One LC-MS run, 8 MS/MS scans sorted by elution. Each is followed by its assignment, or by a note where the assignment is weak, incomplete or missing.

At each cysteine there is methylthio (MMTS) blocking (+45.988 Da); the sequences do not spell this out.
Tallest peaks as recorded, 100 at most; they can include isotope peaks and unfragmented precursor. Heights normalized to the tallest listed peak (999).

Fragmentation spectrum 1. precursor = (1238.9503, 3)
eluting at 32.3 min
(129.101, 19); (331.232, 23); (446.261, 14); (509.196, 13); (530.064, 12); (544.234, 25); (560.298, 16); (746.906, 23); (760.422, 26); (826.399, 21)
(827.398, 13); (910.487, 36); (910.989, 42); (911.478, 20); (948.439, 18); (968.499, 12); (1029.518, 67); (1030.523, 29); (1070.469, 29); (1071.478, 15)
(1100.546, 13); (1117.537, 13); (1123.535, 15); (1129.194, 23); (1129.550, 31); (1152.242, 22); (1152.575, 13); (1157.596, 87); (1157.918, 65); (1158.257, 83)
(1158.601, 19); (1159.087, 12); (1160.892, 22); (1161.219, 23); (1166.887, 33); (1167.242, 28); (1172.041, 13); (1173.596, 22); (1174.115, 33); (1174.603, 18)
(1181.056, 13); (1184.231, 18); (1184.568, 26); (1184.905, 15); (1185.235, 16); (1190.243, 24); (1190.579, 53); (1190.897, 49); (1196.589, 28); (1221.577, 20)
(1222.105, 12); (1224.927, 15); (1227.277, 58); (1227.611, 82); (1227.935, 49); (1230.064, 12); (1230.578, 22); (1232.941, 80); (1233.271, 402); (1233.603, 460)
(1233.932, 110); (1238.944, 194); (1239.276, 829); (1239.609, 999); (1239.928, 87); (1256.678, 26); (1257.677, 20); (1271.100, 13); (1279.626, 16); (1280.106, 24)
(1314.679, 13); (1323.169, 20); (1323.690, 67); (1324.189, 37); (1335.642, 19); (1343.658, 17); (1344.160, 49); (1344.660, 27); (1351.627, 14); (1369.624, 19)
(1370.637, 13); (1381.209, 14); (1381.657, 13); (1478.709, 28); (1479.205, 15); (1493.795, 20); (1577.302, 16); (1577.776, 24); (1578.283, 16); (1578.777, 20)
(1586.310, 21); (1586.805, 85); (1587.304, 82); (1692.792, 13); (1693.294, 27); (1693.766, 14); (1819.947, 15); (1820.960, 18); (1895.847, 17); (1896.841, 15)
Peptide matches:
  EDGNKPGKEDGNKPGKEDGNGVHVVKPGDTVNDIAK (90%)
PTMs: none | Observed mass: 3713.829 Da
Explained peaks:
331.23 y(3)
446.26 y(4)
560.30 y(5)
760.42 y(7)
1029.52 y(10)
1157.60 y(11)
1256.68 y(12)
746.91 y(14)++
1819.95 y(18)
910.49 y(18)++
1173.60 y(23)++
1323.17 y(26)++
1586.31 y(31)++
544.23 b(5)
826.40 b(8)
1070.47 b(10)
1369.62 b(13)
1895.85 b(18)
948.44 b(18)++
1230.06 b(24)++
1279.63 b(25)++
1343.66 b(26)++
1692.79 b(33)++
129.10 y(1)-H2O
1314.68 y(26)-NH3++
1577.30 y(31)-H2O++
1577.78 y(31)-NH3++
1351.63 b(13)-H2O
1172.04 b(23)-NH3++
1221.58 b(24)-NH3++
1271.10 b(25)-NH3++
1232.94 precursor-H2O+++
1233.27 precursor-NH3+++
1238.94 precursor+++
827.40 b(8) 13C
910.99 y(18)++ 13C
1030.52 y(10) 13C
1071.48 b(10) 13C
1158.60 y(11) 13C
1233.60 precursor-NH3+++ 13C
1233.93 precursor-NH3+++ 13C2
1239.28 precursor+++ 13C
1239.61 precursor+++ 13C2
1257.68 y(12) 13C
1344.16 b(26)++ 13C
1344.66 b(26)++ 13C2
1370.64 b(13) 13C
1578.28 y(31)-NH3++ 13C
1578.78 y(31)-NH3++ 13C2
1693.29 b(33)++ 13C
1820.96 y(18) 13C
1896.84 b(18) 13C

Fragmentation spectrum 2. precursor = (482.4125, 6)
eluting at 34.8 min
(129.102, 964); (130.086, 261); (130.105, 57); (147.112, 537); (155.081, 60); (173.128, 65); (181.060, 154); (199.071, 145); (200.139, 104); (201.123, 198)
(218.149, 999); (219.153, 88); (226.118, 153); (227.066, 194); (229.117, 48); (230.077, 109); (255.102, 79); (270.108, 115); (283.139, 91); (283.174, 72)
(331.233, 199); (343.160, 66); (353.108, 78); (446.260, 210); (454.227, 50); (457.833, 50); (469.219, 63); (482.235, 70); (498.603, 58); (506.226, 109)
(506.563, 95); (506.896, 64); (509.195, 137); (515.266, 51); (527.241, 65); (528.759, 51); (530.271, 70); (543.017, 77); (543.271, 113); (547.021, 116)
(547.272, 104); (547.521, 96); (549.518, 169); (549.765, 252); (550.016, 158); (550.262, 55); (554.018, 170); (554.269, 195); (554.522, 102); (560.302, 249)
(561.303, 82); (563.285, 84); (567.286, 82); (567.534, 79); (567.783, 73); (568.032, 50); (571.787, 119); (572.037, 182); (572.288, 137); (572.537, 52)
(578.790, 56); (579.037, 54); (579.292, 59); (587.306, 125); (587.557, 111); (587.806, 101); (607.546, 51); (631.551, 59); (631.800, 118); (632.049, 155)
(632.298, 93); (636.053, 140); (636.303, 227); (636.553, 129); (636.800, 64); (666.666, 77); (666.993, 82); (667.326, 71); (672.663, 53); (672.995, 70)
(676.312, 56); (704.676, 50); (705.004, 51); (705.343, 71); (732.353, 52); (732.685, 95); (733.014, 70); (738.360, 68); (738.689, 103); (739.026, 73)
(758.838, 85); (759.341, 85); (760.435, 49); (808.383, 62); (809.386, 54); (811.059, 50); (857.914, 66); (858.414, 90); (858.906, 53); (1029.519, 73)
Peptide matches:
  EDGNKPGKEDGNGVHVVKPGDTVNDIAK (90%)
PTMs: none | Observed mass: 2888.431 Da
Explained peaks:
147.11 y(1)
218.15 y(2)
331.23 y(3)
446.26 y(4)
560.30 y(5)
1029.52 y(10)
515.27 y(10)++
129.10 y(1)-H2O
130.09 y(1)-NH3
200.14 y(2)-H2O
201.12 y(2)-NH3
543.27 y(5)-NH3
858.41 y(8)-NH3
227.07 b(2)-H2O
469.22 b(9)-H2O++
758.84 b(15)-H2O++
857.91 b(17)-H2O++
270.11 int PGD
283.17 int KPG
343.16 int NDI
527.24 int PGKED
130.11 y(1)-H2O 13C
219.15 y(2) 13C
561.30 y(5) 13C
759.34 b(15)-H2O++ 13C

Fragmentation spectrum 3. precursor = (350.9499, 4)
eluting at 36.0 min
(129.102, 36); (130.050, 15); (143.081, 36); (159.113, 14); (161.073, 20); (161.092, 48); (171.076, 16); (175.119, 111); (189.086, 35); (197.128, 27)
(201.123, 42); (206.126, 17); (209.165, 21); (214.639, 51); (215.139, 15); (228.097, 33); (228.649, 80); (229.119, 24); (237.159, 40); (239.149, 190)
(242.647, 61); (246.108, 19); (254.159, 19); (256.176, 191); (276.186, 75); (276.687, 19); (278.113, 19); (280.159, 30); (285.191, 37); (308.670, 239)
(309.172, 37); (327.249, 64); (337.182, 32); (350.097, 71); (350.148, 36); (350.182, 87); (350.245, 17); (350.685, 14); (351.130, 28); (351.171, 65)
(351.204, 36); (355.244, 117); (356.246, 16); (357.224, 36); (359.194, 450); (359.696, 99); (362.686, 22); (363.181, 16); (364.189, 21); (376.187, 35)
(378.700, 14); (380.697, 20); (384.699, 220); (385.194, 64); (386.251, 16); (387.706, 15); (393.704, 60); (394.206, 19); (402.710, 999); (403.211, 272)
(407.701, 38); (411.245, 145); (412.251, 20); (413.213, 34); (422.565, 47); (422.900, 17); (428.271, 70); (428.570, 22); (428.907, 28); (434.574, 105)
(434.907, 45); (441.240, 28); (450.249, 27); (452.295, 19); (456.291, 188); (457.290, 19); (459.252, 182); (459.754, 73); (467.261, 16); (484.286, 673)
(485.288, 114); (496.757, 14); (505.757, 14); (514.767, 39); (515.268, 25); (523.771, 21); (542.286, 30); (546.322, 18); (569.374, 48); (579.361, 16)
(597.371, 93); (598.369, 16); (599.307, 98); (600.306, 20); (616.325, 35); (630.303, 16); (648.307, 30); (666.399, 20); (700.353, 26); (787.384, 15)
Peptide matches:
  VRVELSTGMPRR (99%)
PTMs: none | Observed mass: 1399.770 Da
Explained peaks:
175.12 y(1)
428.27 y(3)
214.64 y(3)++
280.16 y(4)++
308.67 y(5)++
359.19 y(6)++
402.71 y(7)++
459.25 y(8)++
523.77 y(9)++
434.57 y(11)+++
256.18 b(2)
355.24 b(3)
484.29 b(4)
242.65 b(4)++
597.37 b(5)
411.25 y(3)-NH3
206.13 y(3)-NH3++
542.29 y(4)-NH3
599.31 y(5)-NH3
700.35 y(6)-NH3
787.38 y(7)-NH3
393.70 y(7)-H2O++
450.25 y(8)-H2O++
514.77 y(9)-H2O++
239.15 b(2)-NH3
467.26 b(4)-NH3
579.36 b(5)-H2O
327.25 a(3)
456.29 a(4)
569.37 a(5)
161.09 int ST-CO
171.08 int ST-H2O
189.09 int ST
201.12 int LS
228.10 int STG-H2O
229.12 int VE
246.11 int STG
254.16 int PR
215.14 y(3)++ 13C
309.17 y(5)++ 13C
356.25 b(3) 13C
359.70 y(6)++ 13C
394.21 y(7)-H2O++ 13C
403.21 y(7)++ 13C
412.25 y(3)-NH3 13C
434.91 y(11)+++ 13C
459.75 y(8)++ 13C
485.29 b(4) 13C
515.27 y(9)-H2O++ 13C
598.37 b(5) 13C
600.31 y(5)-NH3 13C

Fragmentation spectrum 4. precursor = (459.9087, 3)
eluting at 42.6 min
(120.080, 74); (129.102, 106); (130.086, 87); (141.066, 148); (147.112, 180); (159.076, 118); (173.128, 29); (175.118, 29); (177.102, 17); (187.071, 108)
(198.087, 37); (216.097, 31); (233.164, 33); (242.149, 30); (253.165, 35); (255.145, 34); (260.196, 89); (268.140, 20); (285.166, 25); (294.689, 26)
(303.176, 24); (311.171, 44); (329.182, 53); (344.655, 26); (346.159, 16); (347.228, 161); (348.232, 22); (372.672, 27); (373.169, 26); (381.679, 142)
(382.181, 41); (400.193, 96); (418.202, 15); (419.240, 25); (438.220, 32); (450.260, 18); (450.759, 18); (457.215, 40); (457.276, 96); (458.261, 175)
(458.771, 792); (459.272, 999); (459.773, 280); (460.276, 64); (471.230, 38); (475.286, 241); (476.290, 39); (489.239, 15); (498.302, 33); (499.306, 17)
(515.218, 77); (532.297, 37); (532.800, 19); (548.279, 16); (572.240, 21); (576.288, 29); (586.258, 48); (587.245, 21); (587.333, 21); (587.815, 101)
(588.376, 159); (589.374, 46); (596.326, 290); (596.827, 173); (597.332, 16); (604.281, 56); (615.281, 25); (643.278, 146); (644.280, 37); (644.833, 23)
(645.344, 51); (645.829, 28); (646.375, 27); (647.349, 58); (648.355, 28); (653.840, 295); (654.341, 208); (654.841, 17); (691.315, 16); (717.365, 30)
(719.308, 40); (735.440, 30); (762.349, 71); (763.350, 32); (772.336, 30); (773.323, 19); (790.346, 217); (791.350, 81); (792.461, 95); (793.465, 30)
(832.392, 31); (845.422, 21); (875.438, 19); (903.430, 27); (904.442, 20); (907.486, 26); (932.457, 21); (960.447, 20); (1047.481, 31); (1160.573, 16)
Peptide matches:
  YSTFSGFLVFPL (80%)
Observed mass: 1376.704 Da
Explained peaks:
475.29 y(4)
588.38 y(5)
735.44 y(6)
792.46 y(7)
586.26 b(5)
643.28 b(6)
790.35 b(7)
903.43 b(8)
772.34 b(7)-H2O
615.28 a(6)
762.35 a(7)
875.44 a(8)
120.08 F immonium
476.29 y(4) 13C
589.37 y(5) 13C
644.28 b(6) 13C
763.35 a(7) 13C
791.35 b(7) 13C
793.47 y(7) 13C

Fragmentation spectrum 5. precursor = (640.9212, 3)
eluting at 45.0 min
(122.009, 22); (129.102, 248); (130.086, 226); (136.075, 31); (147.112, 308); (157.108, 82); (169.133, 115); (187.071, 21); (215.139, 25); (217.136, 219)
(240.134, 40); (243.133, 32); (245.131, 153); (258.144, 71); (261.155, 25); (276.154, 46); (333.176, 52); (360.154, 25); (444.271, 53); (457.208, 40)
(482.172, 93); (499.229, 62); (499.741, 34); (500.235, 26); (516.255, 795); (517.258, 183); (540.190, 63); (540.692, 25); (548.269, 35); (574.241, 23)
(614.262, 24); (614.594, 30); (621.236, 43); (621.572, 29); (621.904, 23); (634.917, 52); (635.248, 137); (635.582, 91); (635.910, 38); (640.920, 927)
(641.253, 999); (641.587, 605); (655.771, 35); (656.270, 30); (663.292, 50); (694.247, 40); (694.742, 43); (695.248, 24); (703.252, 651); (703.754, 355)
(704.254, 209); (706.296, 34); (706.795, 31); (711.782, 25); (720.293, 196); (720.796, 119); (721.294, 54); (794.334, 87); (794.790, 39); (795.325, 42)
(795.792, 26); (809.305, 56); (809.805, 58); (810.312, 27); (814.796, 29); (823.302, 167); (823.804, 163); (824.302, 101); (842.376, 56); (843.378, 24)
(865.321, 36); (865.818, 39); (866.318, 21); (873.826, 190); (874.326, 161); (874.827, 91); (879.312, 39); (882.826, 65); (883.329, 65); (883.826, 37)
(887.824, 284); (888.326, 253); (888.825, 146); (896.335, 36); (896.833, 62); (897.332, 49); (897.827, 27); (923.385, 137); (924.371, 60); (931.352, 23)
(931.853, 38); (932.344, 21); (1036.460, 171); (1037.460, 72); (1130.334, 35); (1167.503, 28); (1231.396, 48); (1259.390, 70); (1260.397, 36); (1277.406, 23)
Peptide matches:
  RPFDPNDRCYECGEK (99%)
PTMs: only the fixed ones | Observed mass: 1919.742 Da
Explained peaks:
147.11 y(1)
276.15 y(2)
333.18 y(3)
482.17 y(4)
540.19 y(8)++
703.25 y(11)++
882.83 y(14)++
516.26 b(4)
842.38 b(7)
499.74 b(8)++
574.24 b(9)++
655.77 b(10)++
720.29 b(11)++
794.79 b(12)++
823.30 b(13)++
887.82 b(14)++
129.10 y(1)-H2O
130.09 y(1)-NH3
258.14 y(2)-H2O
694.25 y(11)-H2O++
694.74 y(11)-NH3++
873.83 y(14)-H2O++
499.23 b(4)-NH3
711.78 b(11)-NH3++
814.80 b(13)-NH3++
879.31 b(14)-NH3++
634.92 precursor-H2O+++
635.25 precursor-NH3+++
640.92 precursor+++
187.07 int GE
360.15 int PFD
457.21 int PFDP
136.08 Y immonium
500.24 b(4)-NH3 13C
517.26 b(4) 13C
540.69 y(8)++ 13C
635.58 precursor-NH3+++ 13C
641.25 precursor+++ 13C
641.59 precursor+++ 13C2
656.27 b(10)++ 13C
695.25 y(11)-NH3++ 13C
703.75 y(11)++ 13C
704.25 y(11)++ 13C2
720.80 b(11)++ 13C
721.29 b(11)++ 13C2
823.80 b(13)++ 13C
824.30 b(13)++ 13C2
843.38 b(7) 13C
874.33 y(14)-H2O++ 13C
874.83 y(14)-H2O++ 13C2
883.33 y(14)++ 13C
883.83 y(14)++ 13C2
888.33 b(14)++ 13C
888.83 b(14)++ 13C2
Probably co-isolated: LMIEMDGTENK (2+, m/z 640.80): b(2) 245.13, y(2) 261.16, y(5) 548.27, y(6) 663.29, y(7) 794.33, y(9) 1036.46, y(10) 1167.50

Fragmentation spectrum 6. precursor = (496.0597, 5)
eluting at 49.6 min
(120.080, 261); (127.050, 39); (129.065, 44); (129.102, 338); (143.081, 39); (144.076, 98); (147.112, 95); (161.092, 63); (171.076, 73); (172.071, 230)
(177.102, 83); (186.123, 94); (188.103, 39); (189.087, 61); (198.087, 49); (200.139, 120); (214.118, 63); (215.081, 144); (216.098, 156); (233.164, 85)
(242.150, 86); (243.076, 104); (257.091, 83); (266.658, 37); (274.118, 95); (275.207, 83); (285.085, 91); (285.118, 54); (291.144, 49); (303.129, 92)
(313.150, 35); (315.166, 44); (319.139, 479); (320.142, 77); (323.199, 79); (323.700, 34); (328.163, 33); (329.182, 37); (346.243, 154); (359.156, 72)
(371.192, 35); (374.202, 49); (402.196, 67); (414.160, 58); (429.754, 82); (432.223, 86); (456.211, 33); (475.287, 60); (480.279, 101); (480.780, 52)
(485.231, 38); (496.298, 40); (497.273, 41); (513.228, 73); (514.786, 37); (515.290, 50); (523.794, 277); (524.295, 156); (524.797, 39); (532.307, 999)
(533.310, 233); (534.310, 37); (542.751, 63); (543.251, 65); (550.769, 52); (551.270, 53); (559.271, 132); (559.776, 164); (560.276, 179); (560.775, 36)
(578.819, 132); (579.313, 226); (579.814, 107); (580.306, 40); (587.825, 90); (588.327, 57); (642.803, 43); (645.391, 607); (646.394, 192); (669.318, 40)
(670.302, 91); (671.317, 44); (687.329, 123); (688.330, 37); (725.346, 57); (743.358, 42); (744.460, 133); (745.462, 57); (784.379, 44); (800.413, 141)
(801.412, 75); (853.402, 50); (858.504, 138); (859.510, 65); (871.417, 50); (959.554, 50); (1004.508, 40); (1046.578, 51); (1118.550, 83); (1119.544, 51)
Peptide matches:
  NGFIQSLKDDPSQSTNVLGEAKK (99%)
PTMs: none | Observed mass: 2475.262 Da
Explained peaks:
147.11 y(1)
275.21 y(2)
346.24 y(3)
475.29 y(4)
532.31 y(5)
266.66 y(5)++
645.39 y(6)
323.20 y(6)++
744.46 y(7)
858.50 y(8)
429.75 y(8)++
959.55 y(9)
480.28 y(9)++
1046.58 y(10)
523.79 y(10)++
587.83 y(11)++
172.07 b(2)
319.14 b(3)
432.22 b(4)
560.28 b(5)
1118.55 b(10)
559.78 b(10)++
129.10 y(1)-H2O
514.79 y(10)-H2O++
578.82 y(11)-H2O++
579.31 y(11)-NH3++
543.25 b(5)-NH3
550.77 b(10)-H2O++
144.08 a(2)
291.14 a(3)
161.09 int ST-CO
171.08 int ST-H2O
186.12 int NV-CO
188.10 int QS-CO
189.09 int ST
198.09 int QS-H2O
200.14 int AK
214.12 int NV
216.10 int QS
242.15 int IQ
285.12 int SQS-H2O
303.13 int SQS
313.15 int PSQ
315.17 int TNV
329.18 int IQS
359.16 int KDD
371.19 int LGEA
402.20 int STNV
456.21 int KDDP
120.08 F immonium
320.14 b(3) 13C
323.70 y(6)++ 13C
480.78 y(9)++ 13C
524.30 y(10)++ 13C
524.80 y(10)++ 13C2
533.31 y(5) 13C
534.31 y(5) 13C2
551.27 b(10)-H2O++ 13C
579.81 y(11)-NH3++ 13C
588.33 y(11)++ 13C
646.39 y(6) 13C
745.46 y(7) 13C
859.51 y(8) 13C
1119.54 b(10) 13C

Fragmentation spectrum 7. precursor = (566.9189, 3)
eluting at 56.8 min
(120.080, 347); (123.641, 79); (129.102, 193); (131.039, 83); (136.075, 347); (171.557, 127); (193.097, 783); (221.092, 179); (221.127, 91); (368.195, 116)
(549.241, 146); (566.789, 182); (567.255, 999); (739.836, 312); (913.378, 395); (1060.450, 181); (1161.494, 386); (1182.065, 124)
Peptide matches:
  GYGFITFSDSECAKK (90%)
PTMs: only the fixed ones | Observed mass: 1697.735 Da
Explained peaks:
913.38 y(8)
1060.45 y(9)
1161.49 y(10)
739.84 y(13)++
221.09 b(2)
129.10 y(1)-H2O
193.10 a(2)
120.08 F immonium
136.08 Y immonium

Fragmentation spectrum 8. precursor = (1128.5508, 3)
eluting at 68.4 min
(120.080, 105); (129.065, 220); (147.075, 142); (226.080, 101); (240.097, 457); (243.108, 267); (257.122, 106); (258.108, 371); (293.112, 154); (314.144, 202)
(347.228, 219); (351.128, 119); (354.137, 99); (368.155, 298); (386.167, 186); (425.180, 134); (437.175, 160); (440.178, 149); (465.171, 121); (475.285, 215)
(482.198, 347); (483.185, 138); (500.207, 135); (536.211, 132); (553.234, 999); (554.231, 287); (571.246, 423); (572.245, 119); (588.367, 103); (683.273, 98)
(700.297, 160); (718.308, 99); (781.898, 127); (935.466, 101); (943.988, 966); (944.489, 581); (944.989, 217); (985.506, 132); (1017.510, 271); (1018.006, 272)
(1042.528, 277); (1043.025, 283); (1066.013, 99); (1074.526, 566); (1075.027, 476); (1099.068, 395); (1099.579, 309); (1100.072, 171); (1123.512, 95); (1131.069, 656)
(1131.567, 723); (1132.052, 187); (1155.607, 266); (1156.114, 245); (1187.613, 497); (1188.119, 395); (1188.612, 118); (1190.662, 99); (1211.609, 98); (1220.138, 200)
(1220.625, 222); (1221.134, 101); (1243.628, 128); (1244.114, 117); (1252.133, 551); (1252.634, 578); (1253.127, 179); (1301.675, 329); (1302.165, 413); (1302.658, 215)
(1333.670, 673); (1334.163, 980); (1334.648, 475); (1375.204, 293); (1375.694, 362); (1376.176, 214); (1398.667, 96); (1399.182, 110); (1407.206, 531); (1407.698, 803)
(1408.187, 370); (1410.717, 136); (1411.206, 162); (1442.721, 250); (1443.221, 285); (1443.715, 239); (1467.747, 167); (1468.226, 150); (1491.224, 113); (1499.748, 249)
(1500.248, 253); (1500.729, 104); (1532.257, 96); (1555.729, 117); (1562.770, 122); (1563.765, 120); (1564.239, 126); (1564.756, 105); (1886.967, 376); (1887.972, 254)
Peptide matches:
  EQQNAFYEILNM[+15.9949]PNLNEEQRNGFIQSLK (99%)
PTMs: oxidation on M12 | Observed mass: 3382.631 Da
Explained peaks:
347.23 y(3)
475.29 y(4)
588.37 y(5)
1190.66 y(10)
1562.77 y(13)
781.90 y(13)++
1886.97 y(16)
943.99 y(16)++
1017.51 y(17)++
1074.53 y(18)++
1131.07 y(19)++
1187.61 y(20)++
1252.13 y(21)++
1333.67 y(22)++
1407.21 y(23)++
1442.72 y(24)++
1499.75 y(25)++
258.11 b(2)
386.17 b(3)
500.21 b(4)
571.25 b(5)
718.31 b(6)
1123.51 b(9)
1301.68 y(11)-H2O
935.47 y(16)-NH3++
985.51 y(17)-CH4SO++
1042.53 y(18)-CH4SO++
1066.01 y(18)-NH3++
1099.07 y(19)-CH4SO++
1155.61 y(20)-CH4SO++
1220.14 y(21)-CH4SO++
1375.20 y(23)-CH4SO++
1398.67 y(23)-NH3++
1410.72 y(24)-CH4SO++
1467.75 y(25)-CH4SO++
1491.22 y(25)-NH3++
240.10 b(2)-H2O
368.16 b(3)-H2O
482.20 b(4)-H2O
483.19 b(4)-NH3
553.23 b(5)-H2O
554.23 b(5)-NH3
700.30 b(6)-H2O
243.11 int QN
257.12 int QQ
293.11 int YE
314.14 int QNA
440.18 int FYE
120.08 F immonium
572.25 b(5) 13C
944.49 y(16)++ 13C
944.99 y(16)++ 13C2
1018.01 y(17)++ 13C
1043.03 y(18)-CH4SO++ 13C
1075.03 y(18)++ 13C
1131.57 y(19)++ 13C
1156.11 y(20)-CH4SO++ 13C
1188.12 y(20)++ 13C
1188.61 y(20)++ 13C2
1252.63 y(21)++ 13C
1253.13 y(21)++ 13C2
1334.16 y(22)++ 13C
1375.69 y(23)-CH4SO++ 13C
1407.70 y(23)++ 13C
1443.22 y(24)++ 13C
1443.72 y(24)++ 13C2
1500.25 y(25)++ 13C
1563.77 y(13) 13C
1564.76 y(13) 13C2
1887.97 y(16) 13C

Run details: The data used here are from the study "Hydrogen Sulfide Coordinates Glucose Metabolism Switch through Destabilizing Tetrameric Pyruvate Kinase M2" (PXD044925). This one is from Homo sapiens. The study asks how hydrogen sulfide alters pyruvate kinase M2 oligomerization and activity in cancer cells. Endogenous PKM2 was immunoprecipitated from NaHS-treated MDA-MB-231 cells after MMTS blocking, then analysed for cysteine sulfhydration sites by LC-MS/MS. Experimental condition: strain: MDA-MB-231; material: cell lysate; treatment: sodium hydrosulfide (NaHS); dose: 100 nM for 30 min; extract: anti-PKM2 immunoprecipitation. Enzymatic digestion was performed using trypsin. For these spectra the fragmentation method was HCD.